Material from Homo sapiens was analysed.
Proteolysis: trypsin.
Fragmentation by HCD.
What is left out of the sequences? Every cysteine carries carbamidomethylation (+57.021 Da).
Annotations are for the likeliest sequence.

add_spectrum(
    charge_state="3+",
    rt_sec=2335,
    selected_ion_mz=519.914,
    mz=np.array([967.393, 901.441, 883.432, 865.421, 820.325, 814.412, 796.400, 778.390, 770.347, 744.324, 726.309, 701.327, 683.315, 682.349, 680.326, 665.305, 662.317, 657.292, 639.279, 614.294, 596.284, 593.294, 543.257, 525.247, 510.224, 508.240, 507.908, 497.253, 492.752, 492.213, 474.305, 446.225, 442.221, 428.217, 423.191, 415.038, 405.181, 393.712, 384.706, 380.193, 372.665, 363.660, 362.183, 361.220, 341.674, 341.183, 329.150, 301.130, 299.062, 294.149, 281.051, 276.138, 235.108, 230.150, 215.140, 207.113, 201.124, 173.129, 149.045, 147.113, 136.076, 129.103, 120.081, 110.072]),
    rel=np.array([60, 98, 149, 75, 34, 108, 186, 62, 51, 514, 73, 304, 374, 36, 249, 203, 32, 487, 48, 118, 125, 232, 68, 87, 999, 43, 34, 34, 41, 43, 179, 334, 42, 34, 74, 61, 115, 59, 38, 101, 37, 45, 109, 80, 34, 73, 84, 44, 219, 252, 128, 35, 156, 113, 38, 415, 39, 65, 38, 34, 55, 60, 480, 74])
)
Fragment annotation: 147.113 y1 +K, 294.149 y2 +M[+15.9949], 423.191 y3 +E, 510.224 y4 +S, 657.292 y5 +F, 329.150 y5²⁺, 744.324 y6 +S, 372.665 y6²⁺, 508.240 y9²⁺ +ASL, 380.193 b3 +ELH, 543.257 b4 +Y, 614.294 b5 +A, 701.327 b6 +S, 814.412 b7 +L, 901.441 b8 +S, 129.103 y1-H2O, 230.150 y2-CH4SO, 276.138 y2-H2O, 405.181 y3-H2O, 446.225 y4-CH4SO, 492.213 y4-H2O, 593.294 y5-CH4SO, 639.279 y5-H2O, 680.326 y6-CH4SO, 726.309 y6-H2O, 363.660 y6-H2O²⁺, 362.183 b3-H2O, 525.247 b4-H2O, 596.284 b5-H2O, 683.315 b6-H2O, 796.400 b7-H2O, 883.432 b8-H2O, 442.221 b8-H2O²⁺, 215.140 a2, 173.129 int. SL-CO, 201.124 int. SL, 207.113 int. YA-CO, 235.108 int. YA, 301.130 int. HY, 110.072 imm. H, 120.081 imm. F, 136.076 imm. Y
Likeliest peptide: ELHYASLSFSEM[+15.9949]K - 0.99
Modifications: oxidation on M12 | Intensity explained: 82% | Taxon: Homo sapiens | Neutral mass: 1556.720 Da